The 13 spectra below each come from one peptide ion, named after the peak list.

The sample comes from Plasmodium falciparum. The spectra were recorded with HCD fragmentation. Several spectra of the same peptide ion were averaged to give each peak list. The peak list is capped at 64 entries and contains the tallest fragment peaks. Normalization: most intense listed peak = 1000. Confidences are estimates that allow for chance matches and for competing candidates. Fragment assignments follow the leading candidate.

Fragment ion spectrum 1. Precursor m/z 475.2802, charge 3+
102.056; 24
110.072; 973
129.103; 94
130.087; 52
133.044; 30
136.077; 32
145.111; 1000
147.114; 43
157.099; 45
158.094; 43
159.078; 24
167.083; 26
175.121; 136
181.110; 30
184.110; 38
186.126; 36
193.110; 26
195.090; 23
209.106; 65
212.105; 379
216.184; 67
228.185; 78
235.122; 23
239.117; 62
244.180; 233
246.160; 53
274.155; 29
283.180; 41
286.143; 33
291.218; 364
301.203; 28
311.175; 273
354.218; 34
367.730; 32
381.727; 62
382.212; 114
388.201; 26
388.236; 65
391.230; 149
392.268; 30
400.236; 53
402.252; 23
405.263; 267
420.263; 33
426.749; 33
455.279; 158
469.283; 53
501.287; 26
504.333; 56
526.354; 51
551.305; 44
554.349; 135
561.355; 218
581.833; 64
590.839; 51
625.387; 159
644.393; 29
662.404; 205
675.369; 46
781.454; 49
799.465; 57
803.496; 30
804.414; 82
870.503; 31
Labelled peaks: 145.111 [whole tag] | 110.072 [immonium H] | 212.105 [int(PN)] | 291.218 [y1] | 311.175 [int(PNV)] | 405.263 [y2] | 244.180 [b1] | 561.355 [y4] | 662.404 [y5] | 625.387 [b5] | 455.279 [b3] | 391.230 [y6-H2O(2+)] | 554.349 [b4] | 382.212 [int(PNVA)] | 129.103 [int(GV-CO)] | 216.184 [a1] | 388.236 [y2-NH3] | 209.106 [int(AH)] | 581.833 [y10-H2O(2+)] | 239.117 [int(HT)] | 381.727 [b6(2+)] | 799.465 [y6] | 504.333 [y3] | 469.283 [prec-H2O(3+)] | 400.236 [y6(2+)] | 590.839 [y10(2+)] | 526.354 [a4] | 781.454 [y6-H2O] | 157.099 [int(GV)] | 184.110 [int(PN-CO)] | 426.749 [y7-H2O(2+)] | 870.503 [y7] | 181.110 [int(AH-CO)] | 644.393 [y5-H2O] | 159.078 [int(TG)]
Candidate sequences: {"(itraq4)-VPNVAHTGVNK(itraq4)": "secure, 99%"}
Monoisotopic mass: 1422.8187 Da

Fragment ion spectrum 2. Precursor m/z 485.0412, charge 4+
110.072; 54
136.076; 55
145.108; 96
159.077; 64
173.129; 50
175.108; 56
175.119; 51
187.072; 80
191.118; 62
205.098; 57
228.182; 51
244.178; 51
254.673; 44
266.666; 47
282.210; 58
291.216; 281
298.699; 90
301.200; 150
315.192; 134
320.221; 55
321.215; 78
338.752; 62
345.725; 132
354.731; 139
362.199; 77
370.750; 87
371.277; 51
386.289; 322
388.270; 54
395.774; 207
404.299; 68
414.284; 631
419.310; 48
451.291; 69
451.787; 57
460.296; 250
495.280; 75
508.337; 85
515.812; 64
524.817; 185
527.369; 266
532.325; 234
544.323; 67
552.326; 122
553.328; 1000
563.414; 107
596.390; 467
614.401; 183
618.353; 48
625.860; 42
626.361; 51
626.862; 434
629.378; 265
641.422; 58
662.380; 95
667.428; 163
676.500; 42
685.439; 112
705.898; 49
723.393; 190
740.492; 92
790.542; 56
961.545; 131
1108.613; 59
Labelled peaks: 553.328 [y7(2+)] | 414.284 [b3] | 596.390 [b5-H2O] | 626.862 [y8(2+)] | 386.289 [a3] | 291.216 [y1] | 527.369 [b4] | 629.378 [int(ENLK(itraq4))] | 460.296 [y5(2+)] | 395.774 [y4(2+)] | 524.817 [y6(2+)] | 614.401 [b5] | 667.428 [b6-H2O] | 301.200 [b2] | 685.439 [b6] | 563.414 [y2] | 145.108 [whole tag] | 662.380 [y9(2+)] | 187.072 [int(GE)] | 451.291 [y5-H2O(2+)] | 544.323 [y7-H2O(2+)] | 159.077 [int(SA)] | 515.812 [y6-H2O(2+)] | 338.752 [y3(2+)] | 282.210 [y2(2+)] | 205.098 [int(FG)] | 451.787 [y5-NH3(2+)] | 790.542 [y4] | 244.178 [b1] | 705.898 [y10(2+)] | 618.353 [y8-NH3(2+)] | 676.500 [y3]
Candidate sequences: {"(itraq4)-VGILSAFGEENLK(itraq4)K(itraq4)": "secure, 99%"}
Monoisotopic mass: 1936.1359 Da

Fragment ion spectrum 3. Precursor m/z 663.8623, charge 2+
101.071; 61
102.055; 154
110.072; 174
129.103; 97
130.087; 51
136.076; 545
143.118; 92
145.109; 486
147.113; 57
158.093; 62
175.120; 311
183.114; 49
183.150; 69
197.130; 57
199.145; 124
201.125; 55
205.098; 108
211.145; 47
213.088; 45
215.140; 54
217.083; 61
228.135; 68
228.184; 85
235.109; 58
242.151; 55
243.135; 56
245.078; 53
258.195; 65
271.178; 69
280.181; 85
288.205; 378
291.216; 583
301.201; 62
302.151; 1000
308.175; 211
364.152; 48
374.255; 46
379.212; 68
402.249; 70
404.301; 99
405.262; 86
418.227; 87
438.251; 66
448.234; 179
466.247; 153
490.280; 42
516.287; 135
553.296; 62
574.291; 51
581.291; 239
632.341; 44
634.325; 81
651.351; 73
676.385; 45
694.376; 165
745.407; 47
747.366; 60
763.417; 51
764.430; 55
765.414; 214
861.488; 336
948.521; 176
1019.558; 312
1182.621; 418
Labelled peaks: 136.076 [immonium Y] | 145.109 [whole tag] | 288.205 [y2] | 861.488 [y7] | 1019.558 [y9] | 175.120 [y1] | 308.175 [b1] | 448.234 [b3-H2O] | 948.521 [y8] | 102.055 [immonium E] | 466.247 [b3] | 280.181 [a1] | 634.325 [y5-NH3] | 651.351 [y5] | 271.178 [y2-NH3] | 379.212 [b2] | 438.251 [a3] | 158.093 [y1-NH3] | 764.430 [y6] | 574.291 [int(PISFE)] | 763.417 [b6] | 364.152 [int(SFE)] | 745.407 [b6-H2O] | 676.385 [b5]
Candidate sequences: {"(itraq4)-YASPISFEIR": "secure, 99%"}
Monoisotopic mass: 1325.7101 Da

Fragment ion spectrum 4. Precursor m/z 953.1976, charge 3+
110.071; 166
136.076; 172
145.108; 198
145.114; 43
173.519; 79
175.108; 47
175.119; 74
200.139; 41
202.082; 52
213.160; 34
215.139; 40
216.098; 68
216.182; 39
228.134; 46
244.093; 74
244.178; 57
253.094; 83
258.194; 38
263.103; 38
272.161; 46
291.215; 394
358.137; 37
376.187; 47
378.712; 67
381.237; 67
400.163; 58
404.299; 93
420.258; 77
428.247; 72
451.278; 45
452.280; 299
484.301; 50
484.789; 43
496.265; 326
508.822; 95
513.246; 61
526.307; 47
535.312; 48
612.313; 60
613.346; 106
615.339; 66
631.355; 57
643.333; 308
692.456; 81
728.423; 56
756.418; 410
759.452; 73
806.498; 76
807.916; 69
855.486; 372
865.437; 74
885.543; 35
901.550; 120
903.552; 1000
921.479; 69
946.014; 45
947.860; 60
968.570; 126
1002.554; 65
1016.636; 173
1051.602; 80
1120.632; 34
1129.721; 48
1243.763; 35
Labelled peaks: 903.552 [y5] | 756.418 [b5] | 291.215 [y1] | 855.486 [b6] | 496.265 [b3] | 643.333 [b4] | 452.280 [y5(2+)] | 145.108 [whole tag] | 1016.636 [y6] | 110.071 [immonium H] | 968.570 [b7] | 613.346 [int(PNK(itraq4)E)] | 508.822 [y6(2+)] | 253.094 [int(HD)] | 692.456 [y3] | 420.258 [y2] | 806.498 [y4] | 244.093 [int(NE)] | 428.247 [b6(2+)] | 921.479 [b15(2+)] | 807.916 [b13(2+)] | 216.098 [int(SQ)] | 381.237 [b2] | 378.712 [b5(2+)] | 615.339 [a4] | 513.246 [int(HDFL)] | 400.163 [int(HDF)] | 244.178 [b1] | 728.423 [a5] | 202.082 [int(SN)] | 484.301 [int(PNK(itraq4))] | 535.312 [b8(2+)] | 1129.721 [y7] | 376.187 [int(DFL)] | 526.307 [b8-H2O(2+)] | 228.134 [int(NL)] | 484.789 [b7(2+)] | 200.139 [int(NL-CO)] | 215.139 [int(LT)] | 216.182 [a1] | 263.103 [int(DF)] | 358.137 [int(NEN)] | 885.543 [y5-H2O] | 1243.763 [y8] | 213.160 [int(LV)]
Candidate sequences: {"(itraq4)-VHDFLVLTSQSNENLLPNK(itraq4)EK(itraq4)": "secure, 99%"}
Monoisotopic mass: 2856.5711 Da
Organism: Plasmodium falciparum

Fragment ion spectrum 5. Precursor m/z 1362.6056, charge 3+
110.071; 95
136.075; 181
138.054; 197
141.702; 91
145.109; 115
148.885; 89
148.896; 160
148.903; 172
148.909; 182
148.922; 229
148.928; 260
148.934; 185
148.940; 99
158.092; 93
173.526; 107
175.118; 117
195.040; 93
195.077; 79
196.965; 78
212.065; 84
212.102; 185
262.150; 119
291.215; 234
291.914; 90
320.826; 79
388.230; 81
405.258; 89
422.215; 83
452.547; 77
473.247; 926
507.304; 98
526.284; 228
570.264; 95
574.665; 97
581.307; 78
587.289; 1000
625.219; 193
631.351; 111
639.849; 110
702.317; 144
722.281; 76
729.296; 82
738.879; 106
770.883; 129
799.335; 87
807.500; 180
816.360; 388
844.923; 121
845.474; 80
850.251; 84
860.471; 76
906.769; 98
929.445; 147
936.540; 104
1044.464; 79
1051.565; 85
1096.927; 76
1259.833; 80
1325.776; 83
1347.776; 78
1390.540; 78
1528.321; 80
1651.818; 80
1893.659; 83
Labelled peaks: 587.289 [y5] | 473.247 [y4] | 816.360 [y7] | 526.284 [b6(2+)] | 212.102 [int(NP)] | 136.075 [immonium Y] | 807.500 [b4] | 929.445 [y8] | 702.317 [y6] | 770.883 [b10(2+)] | 262.150 [y2] | 175.118 [y1] | 145.109 [whole tag] | 639.849 [b8(2+)] | 936.540 [b5] | 507.304 [a3] | 570.264 [y5-NH3] | 158.092 [y1-NH3] | 799.335 [y7-NH3] | 1051.565 [b6] | 422.215 [b2]
Candidate sequences: {"(itraq4)-YNLK(itraq4)EDNIM(ox)DPDNS(ph)DNPNINDNLNINDNPNSR": "probable, 90%"}
Monoisotopic mass: 4084.7949 Da

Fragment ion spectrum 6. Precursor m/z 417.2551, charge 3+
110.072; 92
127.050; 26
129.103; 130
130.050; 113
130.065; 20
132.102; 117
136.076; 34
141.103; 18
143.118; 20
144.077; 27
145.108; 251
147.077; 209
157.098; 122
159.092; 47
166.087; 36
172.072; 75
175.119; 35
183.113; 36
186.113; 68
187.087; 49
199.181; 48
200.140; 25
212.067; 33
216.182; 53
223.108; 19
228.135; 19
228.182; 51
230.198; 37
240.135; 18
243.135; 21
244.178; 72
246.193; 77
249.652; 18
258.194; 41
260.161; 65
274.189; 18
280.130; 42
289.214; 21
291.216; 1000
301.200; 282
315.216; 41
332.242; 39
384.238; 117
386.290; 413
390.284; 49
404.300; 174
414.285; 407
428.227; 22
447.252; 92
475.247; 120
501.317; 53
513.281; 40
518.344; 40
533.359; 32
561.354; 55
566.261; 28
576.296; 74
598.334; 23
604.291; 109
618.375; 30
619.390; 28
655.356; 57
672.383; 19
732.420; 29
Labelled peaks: 291.216 [y1] | 386.290 [a3] | 414.285 [b3] | 301.200 [b2] | 145.108 [whole tag] | 404.300 [y2] | 172.072 [int(GN)] | 244.178 [b1] | 561.354 [b4] | 501.317 [y3-NH3] | 216.182 [a1] | 518.344 [y3] | 533.359 [a4] | 618.375 [b5] | 732.420 [b6] | 144.077 [int(GN-CO)] | 200.140 [int(NI-CO)] | 672.383 [y5-NH3] | 228.135 [int(NI)] | 274.189 [y1-NH3]
Candidate sequences: {"(itraq4)-VGIFGNNIK(itraq4)": "secure, 99%"}
Monoisotopic mass: 1248.7434 Da

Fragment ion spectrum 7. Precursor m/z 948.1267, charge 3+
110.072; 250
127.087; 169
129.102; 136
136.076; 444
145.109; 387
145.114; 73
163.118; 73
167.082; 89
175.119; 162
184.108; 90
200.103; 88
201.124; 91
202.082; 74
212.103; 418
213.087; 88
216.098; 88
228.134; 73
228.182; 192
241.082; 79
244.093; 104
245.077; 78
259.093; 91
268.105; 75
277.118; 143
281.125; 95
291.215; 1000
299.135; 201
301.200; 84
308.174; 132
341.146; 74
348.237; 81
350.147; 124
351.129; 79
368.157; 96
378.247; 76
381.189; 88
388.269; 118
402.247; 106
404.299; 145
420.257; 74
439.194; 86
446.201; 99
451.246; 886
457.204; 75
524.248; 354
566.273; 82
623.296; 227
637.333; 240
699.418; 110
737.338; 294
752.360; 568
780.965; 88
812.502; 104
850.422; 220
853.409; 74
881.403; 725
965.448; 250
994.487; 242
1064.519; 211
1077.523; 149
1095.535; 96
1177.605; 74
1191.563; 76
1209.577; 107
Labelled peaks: 291.215 [y1] | 451.246 [y2] | 881.403 [b6] | 752.360 [b5] | 136.076 [immonium Y] | 212.103 [int(NP)] | 145.109 [whole tag] | 524.248 [b3] | 737.338 [y5] | 965.448 [y7] | 994.487 [b7] | 637.333 [b4] | 623.296 [y4] | 850.422 [y6] | 1064.519 [y8] | 299.135 [int(PNS)] | 1077.523 [b8-H2O] | 308.174 [b1] | 1209.577 [b9] | 1095.535 [b8] | 281.125 [int(PNS-H2O)] | 184.108 [int(NP-CO)] | 216.098 [int(TN)] | 566.273 [y3] | 245.077 [int(DE)] | 1191.563 [b9-H2O] | 457.204 [int(PNSSA)] | 202.082 [int(NS)] | 853.409 [a6] | 1177.605 [y9] | 228.134 [int(IN)]
Candidate sequences: {"(itraq4)-YSELDEITNPNSSAIVDINGDC(cam)K(itraq4)": "secure, 99%"}
Monoisotopic mass: 2841.3582 Da
Organism: Plasmodium falciparum

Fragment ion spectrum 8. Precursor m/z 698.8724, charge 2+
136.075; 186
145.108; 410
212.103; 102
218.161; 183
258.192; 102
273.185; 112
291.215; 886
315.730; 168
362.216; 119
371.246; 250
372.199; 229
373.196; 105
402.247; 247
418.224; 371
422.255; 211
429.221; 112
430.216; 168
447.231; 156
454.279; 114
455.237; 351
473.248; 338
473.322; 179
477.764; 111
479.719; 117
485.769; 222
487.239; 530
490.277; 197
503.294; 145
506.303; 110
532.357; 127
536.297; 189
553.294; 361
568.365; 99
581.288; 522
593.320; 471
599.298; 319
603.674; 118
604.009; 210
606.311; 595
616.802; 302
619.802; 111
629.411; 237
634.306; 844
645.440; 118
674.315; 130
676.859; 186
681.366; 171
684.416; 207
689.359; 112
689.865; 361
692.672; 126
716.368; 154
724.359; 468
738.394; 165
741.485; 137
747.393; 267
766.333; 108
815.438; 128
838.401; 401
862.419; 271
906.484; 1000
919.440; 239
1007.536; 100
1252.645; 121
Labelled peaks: 906.484 [y8] | 145.108 [whole tag] | 689.865 [prec-H2O(2+)] | 473.248 [b4-H2O] | 372.199 [b3-H2O] | 136.075 [immonium Y] | 218.161 [a1] | 681.366 [y5] | 738.394 [y6] | 716.368 [b7] | 815.438 [b8] | 362.216 [a3] | 373.196 [b3-H2O 13C] | 1007.536 [y9]
Candidate sequences: {"(itraq4)-TGSTPAGVYMIR": "probable, 90%"}
Monoisotopic mass: 1395.7302 Da

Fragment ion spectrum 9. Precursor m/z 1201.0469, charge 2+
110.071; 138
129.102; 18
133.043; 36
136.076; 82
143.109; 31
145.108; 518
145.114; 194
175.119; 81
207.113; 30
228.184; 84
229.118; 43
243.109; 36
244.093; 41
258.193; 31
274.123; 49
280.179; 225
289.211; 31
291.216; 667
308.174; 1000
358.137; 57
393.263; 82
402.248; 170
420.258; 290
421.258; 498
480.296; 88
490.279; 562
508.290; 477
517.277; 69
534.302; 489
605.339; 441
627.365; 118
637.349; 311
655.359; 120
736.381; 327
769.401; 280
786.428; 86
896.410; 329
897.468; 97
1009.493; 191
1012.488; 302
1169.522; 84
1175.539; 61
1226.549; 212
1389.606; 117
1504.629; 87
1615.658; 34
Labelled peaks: 308.174 [b1] | 291.216 [y1] | 490.279 [b3-H2O] | 145.108 [whole tag] | 421.258 [b2] | 534.302 [y3] | 508.290 [b3] | 605.339 [y4] | 896.410 [y6] | 736.381 [y5] | 637.349 [b4-H2O] | 1012.488 [b7] | 420.258 [y2] | 769.401 [b5] | 280.179 [a1] | 1226.549 [y9] | 1009.493 [y7] | 402.248 [y2-H2O] | 655.359 [b4] | 627.365 [a4] | 1389.606 [y10] | 897.468 [b6] | 480.296 [a3] | 1504.629 [y11] | 1169.522 [y8] | 136.076 [immonium Y] | 393.263 [a2] | 517.277 [y3-NH3] | 358.137 [int(NQD)] | 274.123 [int(C(cam)L)] | 244.093 [int(QD)] | 243.109 [int(NQ)] | 133.043 [immonium C(cam)] | 1615.658 [y12-NH3]
Candidate sequences: {"(itraq4)-YISFNQDYGC(cam)LC(cam)MANEK(itraq4)": "secure, 99%"}
Monoisotopic mass: 2400.0792 Da

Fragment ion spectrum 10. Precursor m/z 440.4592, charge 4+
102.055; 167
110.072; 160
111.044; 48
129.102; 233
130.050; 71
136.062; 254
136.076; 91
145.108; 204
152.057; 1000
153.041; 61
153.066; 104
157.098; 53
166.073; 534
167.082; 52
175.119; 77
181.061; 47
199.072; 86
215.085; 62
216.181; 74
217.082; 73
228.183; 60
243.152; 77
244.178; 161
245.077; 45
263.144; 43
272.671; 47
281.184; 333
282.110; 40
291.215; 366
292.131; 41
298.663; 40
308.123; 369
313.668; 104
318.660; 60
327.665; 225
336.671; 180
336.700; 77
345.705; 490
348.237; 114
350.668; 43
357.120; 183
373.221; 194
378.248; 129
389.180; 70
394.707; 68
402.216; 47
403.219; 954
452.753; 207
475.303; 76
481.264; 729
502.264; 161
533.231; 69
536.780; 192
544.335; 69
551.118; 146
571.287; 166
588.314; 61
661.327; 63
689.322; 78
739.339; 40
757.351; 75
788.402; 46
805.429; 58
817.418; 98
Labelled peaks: 403.219 [y5(2+)] | 481.264 [y7(2+)] | 345.705 [y4(2+)] | 291.215 [y1] | 281.184 [y3(2+)] | 129.102 [int(GV-CO)] | 452.753 [y6(2+)] | 145.108 [whole tag] | 373.221 [b2] | 536.780 [y8-H2O(2+)] | 102.055 [immonium E] | 571.287 [b4-H3PO4] | 244.178 [b1] | 502.264 [b3] | 336.700 [y4-H2O(2+)] | 757.351 [b6-H3PO4] | 216.181 [a1] | 217.082 [int(DE-CO)] | 544.335 [y3-NH3] | 394.707 [y5-NH3(2+)] | 805.429 [y5] | 157.098 [int(GV)] | 272.671 [y3-NH3(2+)] | 788.402 [y5-NH3] | 245.077 [int(DE)]
Candidate sequences: {"(itraq4)-VEES(ph)EGVDENRK(itraq4)": "secure, 99%"}
Monoisotopic mass: 1757.8077 Da

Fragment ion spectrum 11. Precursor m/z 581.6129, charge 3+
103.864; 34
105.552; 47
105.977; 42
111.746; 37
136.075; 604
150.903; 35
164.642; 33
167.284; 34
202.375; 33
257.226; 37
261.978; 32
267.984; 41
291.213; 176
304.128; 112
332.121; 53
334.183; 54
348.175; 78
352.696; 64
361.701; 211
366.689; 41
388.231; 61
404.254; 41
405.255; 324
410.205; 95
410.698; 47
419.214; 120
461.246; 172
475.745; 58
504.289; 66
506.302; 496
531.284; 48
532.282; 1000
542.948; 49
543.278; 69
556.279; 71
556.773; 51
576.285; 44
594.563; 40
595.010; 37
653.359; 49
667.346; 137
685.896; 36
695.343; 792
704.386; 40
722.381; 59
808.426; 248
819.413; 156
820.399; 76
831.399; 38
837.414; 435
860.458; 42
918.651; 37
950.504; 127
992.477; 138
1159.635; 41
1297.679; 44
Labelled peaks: 532.282 [b4] | 695.343 [b5] | 136.075 [immonium Y] | 506.302 [y3] | 837.414 [y6-H3PO4] | 405.255 [y2] | 808.426 [b6] | 361.701 [y5-H3PO4(2+)] | 291.213 [y1] | 461.246 [b3] | 992.477 [b8-H3PO4] | 667.346 [a5] | 950.504 [y7-H3PO4] | 419.214 [y6-H3PO4(2+)] | 504.289 [a4] | 388.231 [y2-NH3]
Candidate sequences: {"(itraq4)-TTNAYLDS(ph)FTNK(itraq4)": "secure, 99%"}
Monoisotopic mass: 1741.8168 Da

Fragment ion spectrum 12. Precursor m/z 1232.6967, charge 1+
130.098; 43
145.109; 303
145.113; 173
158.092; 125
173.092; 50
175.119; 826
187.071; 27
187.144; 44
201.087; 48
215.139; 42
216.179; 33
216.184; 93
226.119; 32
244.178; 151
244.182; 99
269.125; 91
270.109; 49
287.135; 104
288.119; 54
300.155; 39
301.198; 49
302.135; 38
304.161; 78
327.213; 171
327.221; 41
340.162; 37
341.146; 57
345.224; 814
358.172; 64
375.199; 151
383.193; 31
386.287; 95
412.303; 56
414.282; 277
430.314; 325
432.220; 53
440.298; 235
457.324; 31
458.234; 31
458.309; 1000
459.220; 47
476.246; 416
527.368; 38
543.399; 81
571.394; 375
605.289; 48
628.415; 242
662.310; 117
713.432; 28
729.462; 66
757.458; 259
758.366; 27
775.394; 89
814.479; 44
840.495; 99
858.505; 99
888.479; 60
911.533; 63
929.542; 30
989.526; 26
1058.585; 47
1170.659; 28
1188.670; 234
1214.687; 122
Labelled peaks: 458.309 [b3] | 175.119 [y1] | 345.224 [b2] | 476.246 [y4] | 571.394 [b4] | 430.314 [a3] | 145.109 [whole tag] | 757.458 [b6] | 628.415 [b5] | 244.178 [b1] | 375.199 [y3] | 1214.687 [prec-H2O] | 662.310 [y6] | 840.495 [b7-H2O] | 858.505 [b7] | 216.184 [a1] | 775.394 [y7] | 543.399 [a4] | 304.161 [y2] | 729.462 [a6] | 911.533 [b8-H2O] | 888.479 [y8] | 288.119 [int(GET)] | 173.092 [int(TA)] | 270.109 [int(GET-H2O)] | 605.289 [y5] | 201.087 [int(AE)] | 1058.585 [b9] | 187.144 [int(TI-CO)] | 215.139 [int(TI)] | 300.155 [int(LGE)] | 302.135 [int(ETA)] | 458.234 [y4-H2O] | 929.542 [b8] | 758.366 [y7-NH3] | 187.071 [int(GE)] | 989.526 [y9]
Candidate sequences: {"(itraq4)-VTILGETAER": "secure, 99%"}
Monoisotopic mass: 1231.6894 Da

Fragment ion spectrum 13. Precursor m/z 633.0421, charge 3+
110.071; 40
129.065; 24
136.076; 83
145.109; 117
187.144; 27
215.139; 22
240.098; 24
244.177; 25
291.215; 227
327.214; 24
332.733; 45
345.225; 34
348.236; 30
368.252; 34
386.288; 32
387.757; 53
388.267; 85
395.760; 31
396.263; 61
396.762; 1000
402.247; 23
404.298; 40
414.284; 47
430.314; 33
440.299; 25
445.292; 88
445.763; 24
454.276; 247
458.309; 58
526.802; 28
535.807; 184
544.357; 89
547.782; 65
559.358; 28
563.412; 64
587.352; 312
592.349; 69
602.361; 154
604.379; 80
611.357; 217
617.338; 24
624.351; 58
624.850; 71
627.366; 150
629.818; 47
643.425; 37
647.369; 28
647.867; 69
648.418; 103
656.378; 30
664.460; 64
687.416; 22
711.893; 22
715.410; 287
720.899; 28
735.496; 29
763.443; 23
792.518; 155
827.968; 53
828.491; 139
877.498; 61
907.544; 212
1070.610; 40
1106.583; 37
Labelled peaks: 396.762 [y5(2+)] | 587.352 [b4] | 715.410 [b5] | 291.215 [y1] | 792.518 [y5] | 627.366 [prec-NH3(3+)] | 828.491 [b6] | 145.109 [whole tag] | 445.292 [int(ATK(itraq4))] | 136.076 [immonium Y] | 563.412 [y2] | 664.460 [y3] | 458.309 [b3] | 387.757 [y5-H2O(2+)] | 332.733 [y3(2+)] | 345.225 [b2] | 368.252 [y4(2+)] | 430.314 [a3] | 735.496 [y4] | 647.369 [y9-NH3(2+)] | 526.802 [y7-NH3(2+)] | 559.358 [a4] | 187.144 [int(TL-CO)] | 244.177 [b1] | 440.299 [b3-H2O] | 129.065 [int(GA)] | 327.214 [b2-H2O] | 711.893 [y10-NH3(2+)] | 687.416 [a5] | 215.139 [int(TL)]
Candidate sequences: {"(itraq4)-VTLEQLYNGATK(itraq4)K(itraq4)": "secure, 99%"}
Monoisotopic mass: 1896.1046 Da